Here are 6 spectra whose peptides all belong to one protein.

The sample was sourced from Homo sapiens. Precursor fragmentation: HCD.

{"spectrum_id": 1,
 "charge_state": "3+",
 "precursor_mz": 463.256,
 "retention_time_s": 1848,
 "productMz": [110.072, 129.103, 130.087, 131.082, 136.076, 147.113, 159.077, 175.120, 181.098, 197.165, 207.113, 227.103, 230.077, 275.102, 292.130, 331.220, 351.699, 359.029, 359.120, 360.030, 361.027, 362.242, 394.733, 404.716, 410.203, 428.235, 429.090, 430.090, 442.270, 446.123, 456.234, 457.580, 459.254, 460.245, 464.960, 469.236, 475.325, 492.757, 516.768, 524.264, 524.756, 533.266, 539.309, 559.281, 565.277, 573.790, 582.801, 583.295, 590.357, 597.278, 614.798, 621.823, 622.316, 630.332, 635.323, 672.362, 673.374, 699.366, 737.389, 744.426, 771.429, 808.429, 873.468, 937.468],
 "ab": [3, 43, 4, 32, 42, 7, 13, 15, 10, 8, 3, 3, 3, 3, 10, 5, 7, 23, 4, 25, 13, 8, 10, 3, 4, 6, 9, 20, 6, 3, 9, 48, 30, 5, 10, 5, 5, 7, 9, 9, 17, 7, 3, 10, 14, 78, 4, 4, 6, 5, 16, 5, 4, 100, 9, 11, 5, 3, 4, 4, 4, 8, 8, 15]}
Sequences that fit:
  KLNDEVIMNRR - 0.99
Fragment assignments: 175.120 [y1] | 230.077 [internal ND] | 331.220 [y2] | 359.120 [internal NDE] | 394.733 [y6²⁺] | 428.235 [y3-NH3] | 457.580 [precursor-NH3³⁺] | 459.254 [y7²⁺] | 516.768 [y8²⁺] | 559.281 [y4-NH3] | 565.277 [y9-NH3²⁺] | 573.790 [y9²⁺] | 621.823 [y10-NH3²⁺] | 630.332 [y10²⁺] | 672.362 [y5-NH3] | 699.366 [b6] | 771.429 [y6-NH3]

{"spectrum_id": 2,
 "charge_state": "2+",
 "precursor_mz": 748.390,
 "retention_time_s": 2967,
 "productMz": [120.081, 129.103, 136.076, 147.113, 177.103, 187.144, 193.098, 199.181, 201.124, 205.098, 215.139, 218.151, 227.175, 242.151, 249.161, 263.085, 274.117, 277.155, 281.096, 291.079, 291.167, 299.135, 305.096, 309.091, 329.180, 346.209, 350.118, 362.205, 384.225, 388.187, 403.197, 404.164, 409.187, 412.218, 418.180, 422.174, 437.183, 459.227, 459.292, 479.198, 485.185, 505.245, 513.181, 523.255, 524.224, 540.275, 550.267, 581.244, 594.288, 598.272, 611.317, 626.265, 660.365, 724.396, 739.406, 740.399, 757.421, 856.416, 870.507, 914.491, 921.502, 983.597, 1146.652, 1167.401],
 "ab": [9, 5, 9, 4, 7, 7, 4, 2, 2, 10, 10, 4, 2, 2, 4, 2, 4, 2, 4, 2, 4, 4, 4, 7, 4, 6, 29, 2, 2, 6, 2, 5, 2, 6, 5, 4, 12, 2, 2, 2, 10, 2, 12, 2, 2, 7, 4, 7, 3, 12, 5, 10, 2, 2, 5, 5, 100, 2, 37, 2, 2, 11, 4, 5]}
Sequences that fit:
  [Acetyl]-FC[Carbamidomethyl]YIIPSNLQAK - 0.99
Fragment assignments: 120.081 [imm(F)] | 129.103 [y1-H2O] | 136.076 [imm(Y)] | 147.113 [y1] | 199.181 [internal II-CO] | 201.124 [y2-NH3] | 218.151 [y2] | 227.175 [internal II] | 242.151 [internal LQ] | 249.161 [internal YI-CO] | 277.155 [internal YI] | 299.135 [internal PSN] | 329.180 [y3-NH3] | 346.209 [y3] | 350.118 [b2] | 412.218 [internal IPSN] | 437.183 [internal C[Carbamidomethyl]YI] | 459.292 [y4] | 485.185 [a3] | 513.181 [b3] | 540.275 [internal PSNLQ] | 550.267 [internal C[Carbamidomethyl]YII] | 598.272 [a4] | 611.317 [internal PSNLQA] | 626.265 [b4] | 660.365 [y6] | 739.406 [y7-H2O] | 740.399 [y7-NH3] | 757.421 [y7] | 870.507 [y8] | 983.597 [y9] | 1146.652 [y10]

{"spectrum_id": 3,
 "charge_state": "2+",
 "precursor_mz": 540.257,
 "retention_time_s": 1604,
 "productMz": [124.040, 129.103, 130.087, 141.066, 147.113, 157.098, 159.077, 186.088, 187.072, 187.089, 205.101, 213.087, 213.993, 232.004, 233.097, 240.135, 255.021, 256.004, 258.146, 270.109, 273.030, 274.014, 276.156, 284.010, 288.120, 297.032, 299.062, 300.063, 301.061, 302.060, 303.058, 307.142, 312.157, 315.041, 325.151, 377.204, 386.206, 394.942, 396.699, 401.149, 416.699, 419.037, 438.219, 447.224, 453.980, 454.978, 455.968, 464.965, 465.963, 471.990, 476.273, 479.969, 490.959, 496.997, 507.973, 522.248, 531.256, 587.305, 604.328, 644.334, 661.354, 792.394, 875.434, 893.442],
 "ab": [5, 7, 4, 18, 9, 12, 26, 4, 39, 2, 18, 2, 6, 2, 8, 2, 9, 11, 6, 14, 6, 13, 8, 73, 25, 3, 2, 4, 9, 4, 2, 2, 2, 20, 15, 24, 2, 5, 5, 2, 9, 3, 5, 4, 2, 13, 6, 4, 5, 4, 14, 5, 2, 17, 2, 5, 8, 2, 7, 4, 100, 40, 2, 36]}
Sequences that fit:
  GETMGQVTEK - 0.99
Fragment assignments: 129.103 [y1-H2O] | 130.087 [y1-NH3] | 147.113 [y1] | 159.077 [a2] | 186.088 [internal GQ] | 187.072 [b2] | 205.101 [internal TM-CO] | 233.097 [internal TM] | 258.146 [y2-H2O] | 270.109 [b3-H2O] | 276.156 [y2] | 288.120 [b3] | 377.204 [y3] | 386.206 [internal GQVT] | 396.699 [y7²⁺] | 401.149 [b4-H2O] | 438.219 [y8-H2O²⁺] | 447.224 [y8²⁺] | 476.273 [y4] | 531.256 [precursor-H2O²⁺] | 587.305 [y5-NH3] | 604.328 [y5] | 661.354 [y6] | 792.394 [y7] | 875.434 [y8-H2O] | 893.442 [y8]

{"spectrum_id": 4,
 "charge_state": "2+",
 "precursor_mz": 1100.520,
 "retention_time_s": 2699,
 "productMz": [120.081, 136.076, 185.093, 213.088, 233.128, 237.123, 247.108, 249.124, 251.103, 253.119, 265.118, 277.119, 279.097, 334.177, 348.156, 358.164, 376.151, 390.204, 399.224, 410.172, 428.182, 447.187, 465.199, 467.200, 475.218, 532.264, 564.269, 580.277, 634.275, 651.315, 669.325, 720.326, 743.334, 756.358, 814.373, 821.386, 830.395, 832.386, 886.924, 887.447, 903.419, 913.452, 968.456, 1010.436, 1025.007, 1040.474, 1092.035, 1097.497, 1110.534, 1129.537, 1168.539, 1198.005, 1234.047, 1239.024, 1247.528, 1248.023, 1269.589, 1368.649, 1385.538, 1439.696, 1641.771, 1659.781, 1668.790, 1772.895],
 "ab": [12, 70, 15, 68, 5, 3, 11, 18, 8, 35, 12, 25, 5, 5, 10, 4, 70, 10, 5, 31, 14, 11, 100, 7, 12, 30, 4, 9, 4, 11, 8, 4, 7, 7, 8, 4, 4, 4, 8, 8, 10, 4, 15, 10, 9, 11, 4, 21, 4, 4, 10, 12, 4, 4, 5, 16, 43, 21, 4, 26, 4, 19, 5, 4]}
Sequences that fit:
  YTYLGYAVTAGHFSHPSTID - 0.99
Fragment assignments: 120.081 [imm(F)] | 136.076 [imm(Y)] | 185.093 [internal PS] | 237.123 [a2] | 247.108 [b2-H2O] | 265.118 [b2] | 334.177 [internal YLG] | 399.224 [internal PSTI] | 410.172 [b3-H2O] | 428.182 [b3] | 532.264 [y5] | 580.277 [b5-H2O] | 651.315 [y6-H2O] | 669.325 [y6] | 743.334 [b6-H2O] | 756.358 [y7] | 814.373 [b7-H2O] | 821.386 [y16-H2O²⁺] | 830.395 [y16²⁺] | 832.386 [b7] | 886.924 [y17²⁺] | 903.419 [y8] | 913.452 [b8-H2O] | 968.456 [y18²⁺] | 1025.007 [b19-H2O²⁺] | 1040.474 [y9] | 1097.497 [y10] | 1168.539 [y11] | 1269.589 [y12] | 1368.649 [y13] | 1439.696 [y14] | 1641.771 [y16-H2O] | 1659.781 [y16] | 1668.790 [b15] | 1772.895 [y17]

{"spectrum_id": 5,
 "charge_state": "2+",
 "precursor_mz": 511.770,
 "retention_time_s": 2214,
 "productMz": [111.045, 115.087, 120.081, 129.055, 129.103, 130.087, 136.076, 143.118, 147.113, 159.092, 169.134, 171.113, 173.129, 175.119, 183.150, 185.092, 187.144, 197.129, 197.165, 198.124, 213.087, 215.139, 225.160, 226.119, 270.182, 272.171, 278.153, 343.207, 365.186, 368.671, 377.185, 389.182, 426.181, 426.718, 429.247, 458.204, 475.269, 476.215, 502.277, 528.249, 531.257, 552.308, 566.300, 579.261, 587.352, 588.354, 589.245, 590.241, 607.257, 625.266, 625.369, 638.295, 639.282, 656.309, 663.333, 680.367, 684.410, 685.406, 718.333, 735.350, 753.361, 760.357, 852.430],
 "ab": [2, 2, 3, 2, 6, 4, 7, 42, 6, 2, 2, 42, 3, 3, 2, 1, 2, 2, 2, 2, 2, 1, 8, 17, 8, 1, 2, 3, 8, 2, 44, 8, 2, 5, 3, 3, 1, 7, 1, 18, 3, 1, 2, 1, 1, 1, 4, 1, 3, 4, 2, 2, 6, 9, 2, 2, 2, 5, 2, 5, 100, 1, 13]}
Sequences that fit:
  GIVPQYSMK - 0.99
Fragment assignments: 129.103 [y1-H2O] | 130.087 [y1-NH3] | 136.076 [imm(Y)] | 143.118 [a2] | 147.113 [y1] | 169.134 [internal VP-CO] | 171.113 [b2] | 197.129 [internal VP] | 198.124 [internal PQ-CO] | 226.119 [internal PQ] | 270.182 [b3] | 278.153 [y2] | 365.186 [y3] | 368.671 [y6-NH3²⁺] | 377.185 [y6²⁺] | 389.182 [internal PQY] | 426.718 [y7²⁺] | 476.215 [internal PQYS] | 528.249 [y4] | 607.257 [internal PQYSM] | 638.295 [y5-H2O] | 639.282 [y5-NH3] | 656.309 [y5] | 735.350 [y6-H2O] | 753.361 [y6] | 852.430 [y7]

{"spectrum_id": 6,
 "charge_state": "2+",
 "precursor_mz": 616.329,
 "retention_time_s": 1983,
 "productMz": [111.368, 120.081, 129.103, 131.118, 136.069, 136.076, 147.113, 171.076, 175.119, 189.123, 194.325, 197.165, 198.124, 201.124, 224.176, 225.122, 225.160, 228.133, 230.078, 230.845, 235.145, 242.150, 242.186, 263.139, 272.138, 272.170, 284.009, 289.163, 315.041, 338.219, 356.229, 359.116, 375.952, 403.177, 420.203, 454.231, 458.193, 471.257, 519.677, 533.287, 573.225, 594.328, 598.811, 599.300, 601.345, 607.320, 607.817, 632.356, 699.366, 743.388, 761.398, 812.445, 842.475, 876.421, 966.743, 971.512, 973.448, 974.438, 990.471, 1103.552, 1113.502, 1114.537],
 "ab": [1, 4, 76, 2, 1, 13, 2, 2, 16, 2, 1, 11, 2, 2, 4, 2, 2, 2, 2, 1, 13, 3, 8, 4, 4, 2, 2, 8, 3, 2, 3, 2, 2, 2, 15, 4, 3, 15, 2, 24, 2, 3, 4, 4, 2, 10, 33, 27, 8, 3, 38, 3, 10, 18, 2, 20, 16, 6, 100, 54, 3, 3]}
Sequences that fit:
  KLNDEVIMNR - 0.99
Fragment assignments: 175.119 [y1] | 224.176 [b2-H2O] | 225.160 [b2-NH3] | 228.133 [internal LN] | 230.078 [internal ND] | 242.186 [b2] | 272.138 [y2-NH3] | 289.163 [y2] | 338.219 [b3-H2O] | 356.229 [b3] | 403.177 [y3-NH3] | 420.203 [y3] | 454.231 [b4-NH3] | 471.257 [b4] | 533.287 [y4] | 607.320 [precursor-H2O²⁺] | 607.817 [precursor-NH3²⁺] | 632.356 [y5] | 699.366 [b6] | 743.388 [y6-H2O] | 761.398 [y6] | 812.445 [b7] | 876.421 [y7] | 973.448 [y8-NH3] | 990.471 [y8] | 1103.552 [y9]

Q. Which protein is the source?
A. Integrin alpha-9 (ITGA9, Q13797).

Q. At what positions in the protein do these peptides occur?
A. FCYIIPSNLQAK (161-172), KLNDEVIMNR (233-242), KLNDEVIMNRR (233-243), YTYLGYAVTAGHFSHPSTID (244-263), GIVPQYSMK (405-413), GETMGQVTEK (536-545).

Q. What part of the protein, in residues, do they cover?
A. Residues covered: 62; residues in the protein: 1035; coverage: 6%.